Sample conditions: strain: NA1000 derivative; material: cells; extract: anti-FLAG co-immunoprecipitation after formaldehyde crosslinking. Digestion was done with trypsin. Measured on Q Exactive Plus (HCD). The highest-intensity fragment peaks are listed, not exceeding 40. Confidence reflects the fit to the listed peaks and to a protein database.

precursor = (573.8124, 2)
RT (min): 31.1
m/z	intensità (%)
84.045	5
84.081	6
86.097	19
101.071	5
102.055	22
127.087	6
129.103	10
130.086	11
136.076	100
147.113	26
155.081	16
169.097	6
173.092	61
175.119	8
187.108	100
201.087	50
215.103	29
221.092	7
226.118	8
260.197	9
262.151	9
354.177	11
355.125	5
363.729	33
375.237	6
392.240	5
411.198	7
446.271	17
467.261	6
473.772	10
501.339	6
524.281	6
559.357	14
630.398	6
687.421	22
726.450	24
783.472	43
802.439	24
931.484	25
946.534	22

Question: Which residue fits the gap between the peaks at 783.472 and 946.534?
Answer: That is a gap of 163.062, so it matches tyrosine (Y) (residue mass 163.063).

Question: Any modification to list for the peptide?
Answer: No modifications to list.

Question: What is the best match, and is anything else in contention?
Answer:
- AEYGPQQILK [99%]

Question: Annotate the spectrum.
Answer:
84.045 → immonium E-18
84.081 → immonium K-17
86.097 → immonium L/I
101.071 → immonium Q
102.055 → immonium E
127.087 → int. GP-28
129.103 → y1-18
130.086 → y1-17
136.076 → immonium Y
147.113 → y1
155.081 → int. GP
173.092 → a2
201.087 → b2
221.092 → int. YG
226.118 → int. PQ
260.197 → y2
354.177 → int. PQQ
363.729 → y6^2+
392.240 → y7^2+
411.198 → int. GPQQ
467.261 → int. PQQI
473.772 → y8^2+
501.339 → y4
726.450 → y6
783.472 → y7
946.534 → y8
Probably mixed in: DVEDGALALSR (2+, m/z 573.29): y1 175.119, b2 215.103, y2 262.151, y3 375.237, y4 446.271, y5 559.357, y6 630.398, y8 802.439, y9 931.484